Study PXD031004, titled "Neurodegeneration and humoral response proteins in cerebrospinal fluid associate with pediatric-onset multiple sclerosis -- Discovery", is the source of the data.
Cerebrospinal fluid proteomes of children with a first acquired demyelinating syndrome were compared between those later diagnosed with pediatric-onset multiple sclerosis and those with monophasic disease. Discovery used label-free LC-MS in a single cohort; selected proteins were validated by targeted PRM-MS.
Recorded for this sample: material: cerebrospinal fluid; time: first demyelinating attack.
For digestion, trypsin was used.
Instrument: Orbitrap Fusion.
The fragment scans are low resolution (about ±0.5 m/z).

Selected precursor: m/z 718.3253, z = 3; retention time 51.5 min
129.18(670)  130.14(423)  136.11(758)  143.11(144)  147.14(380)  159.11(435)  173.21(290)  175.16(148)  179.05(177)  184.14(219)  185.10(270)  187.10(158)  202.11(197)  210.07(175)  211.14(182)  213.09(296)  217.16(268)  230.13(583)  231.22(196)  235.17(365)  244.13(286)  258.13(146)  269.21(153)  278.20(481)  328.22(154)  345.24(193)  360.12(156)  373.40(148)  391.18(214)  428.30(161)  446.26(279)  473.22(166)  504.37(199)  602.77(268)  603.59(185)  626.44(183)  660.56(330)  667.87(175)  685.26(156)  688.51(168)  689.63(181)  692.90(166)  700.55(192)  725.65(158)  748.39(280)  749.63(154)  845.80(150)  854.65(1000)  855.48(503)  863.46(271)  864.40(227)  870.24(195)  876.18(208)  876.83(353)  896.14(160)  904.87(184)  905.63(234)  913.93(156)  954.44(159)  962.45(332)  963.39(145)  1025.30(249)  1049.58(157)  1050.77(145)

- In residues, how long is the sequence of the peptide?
  It has 17 residues.

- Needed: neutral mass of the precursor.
  By the relation M = (m/z − 1.00728) × 3, M is 2151.954 Da.

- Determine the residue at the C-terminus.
  Lysine (K).

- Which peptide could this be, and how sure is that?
  NDDTPNRQYWDEDLLMK
Posterior probability: 99%

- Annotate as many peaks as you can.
  y1-H2O 129.18; imm. Y 136.11; y1 147.14; imm. W 159.11; a2 202.11; b2-NH3 213.09; b2 230.13; y2 278.20; b3 345.24; y3 391.18; b4 446.26; y4 504.37; y6 748.39; y13^2+ 854.65; y7 863.46; y15^2+ 962.45; y8 1049.58

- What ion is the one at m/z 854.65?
  m/z 854.65 = y13^2+; the last 13 residues (PNRQYWDEDLLMK), charge 2+.

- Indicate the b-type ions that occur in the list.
  b2, b3 and b4.